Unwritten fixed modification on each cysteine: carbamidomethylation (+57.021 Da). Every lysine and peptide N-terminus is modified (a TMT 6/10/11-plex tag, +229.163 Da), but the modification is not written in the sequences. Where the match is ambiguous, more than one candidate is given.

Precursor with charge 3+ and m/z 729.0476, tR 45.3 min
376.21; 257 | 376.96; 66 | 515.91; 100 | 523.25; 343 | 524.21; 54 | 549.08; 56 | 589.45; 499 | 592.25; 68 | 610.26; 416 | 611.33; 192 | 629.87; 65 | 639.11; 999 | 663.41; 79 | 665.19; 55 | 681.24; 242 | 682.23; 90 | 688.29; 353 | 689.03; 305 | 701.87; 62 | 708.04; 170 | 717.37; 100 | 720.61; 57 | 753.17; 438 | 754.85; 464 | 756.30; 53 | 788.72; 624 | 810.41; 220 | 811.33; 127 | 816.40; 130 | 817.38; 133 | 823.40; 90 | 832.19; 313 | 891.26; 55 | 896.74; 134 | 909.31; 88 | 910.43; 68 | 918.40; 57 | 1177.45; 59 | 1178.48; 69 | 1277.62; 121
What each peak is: y1 = 376.21, b8-H2O 2+ = 515.91, y2 = 523.25, y2 iso1 = 524.21, b9 2+ = 589.45, y3-H2O = 592.25, y3 = 610.26, y3 iso1 = 611.33, b10-H2O 2+ = 629.87, b10 2+ = 639.11, y4-H2O = 663.41, y4 = 681.24, y4 iso1 = 682.23, b11 2+ = 688.29, b12 2+ = 753.17, b13 2+ = 788.72, y5 = 810.41, y5 iso1 = 811.33, b6 = 816.40, b14-H2O 2+ or b14-NH3 2+ = 823.40, b14 2+ = 832.19, y6 = 909.31, b9 = 1177.45
Candidates: {"NSGNTLTMEVVEASM[Oxidation]K": "99%"}
PTMs: oxidation on M15
Share of listed intensity explained: 74%
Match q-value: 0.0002
Order taken from the database: N1-L6, T7-E9

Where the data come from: Species of origin: Mus musculus. Digestion protease: trypsin. Fragmentation by CID; spectra measured on Orbitrap Fusion Lumos. Expect fragment mass errors of up to 0.5 m/z.